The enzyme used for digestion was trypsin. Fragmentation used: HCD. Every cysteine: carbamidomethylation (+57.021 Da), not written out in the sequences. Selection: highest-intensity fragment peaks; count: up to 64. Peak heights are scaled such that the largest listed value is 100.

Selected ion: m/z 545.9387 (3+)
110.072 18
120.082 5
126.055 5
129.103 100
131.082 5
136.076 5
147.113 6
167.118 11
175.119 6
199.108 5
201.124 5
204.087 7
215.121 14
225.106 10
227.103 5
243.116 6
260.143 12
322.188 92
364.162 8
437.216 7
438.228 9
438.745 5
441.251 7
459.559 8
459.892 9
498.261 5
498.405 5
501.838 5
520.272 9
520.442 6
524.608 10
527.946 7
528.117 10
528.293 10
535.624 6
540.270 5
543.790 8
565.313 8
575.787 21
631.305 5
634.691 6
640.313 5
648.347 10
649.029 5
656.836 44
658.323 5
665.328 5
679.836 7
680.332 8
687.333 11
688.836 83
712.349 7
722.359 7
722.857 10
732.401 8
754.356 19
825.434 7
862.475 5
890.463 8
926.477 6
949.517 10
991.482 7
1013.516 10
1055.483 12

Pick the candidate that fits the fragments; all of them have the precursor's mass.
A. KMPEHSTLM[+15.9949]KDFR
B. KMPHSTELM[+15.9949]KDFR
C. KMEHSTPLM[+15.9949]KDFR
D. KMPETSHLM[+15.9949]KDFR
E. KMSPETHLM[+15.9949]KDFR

Answer: A (KMPEHSTLM[+15.9949]KDFR).

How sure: almost certain, 99%
Assignments: 322.19 = y2; 688.84 = y11++; 656.84 = y11-CH4SO++; 575.79 = y9++; 754.36 = y12++; 110.07 = immonium H; 260.14 = b2; 722.86 = y12-CH4SO++ 13C; 648.35 = y5-CH4SO; 524.61 = p-CH4SO+++; 1013.52 = y8; 949.52 = y8-CH4SO; 459.89 = y11+++ 13C; 565.31 = y4; 459.56 = y11+++; 543.79 = y9-CH4SO++; 364.16 = int. PEH; 680.33 = y11-NH3++; 712.35 = y5; 722.36 = y12-CH4SO++; 679.84 = y11-H2O++; 825.43 = y6; 437.22 = y3; 243.12 = b2-NH3; 926.48 = y7; 175.12 = y1; 862.48 = y7-CH4SO; 665.33 = int. PEHSTL; 640.31 = y10++; 199.11 = int. PE-CO; 120.08 = immonium F; 540.27 = p-NH3+++; 227.10 = int. PE; 631.31 = y10-H2O++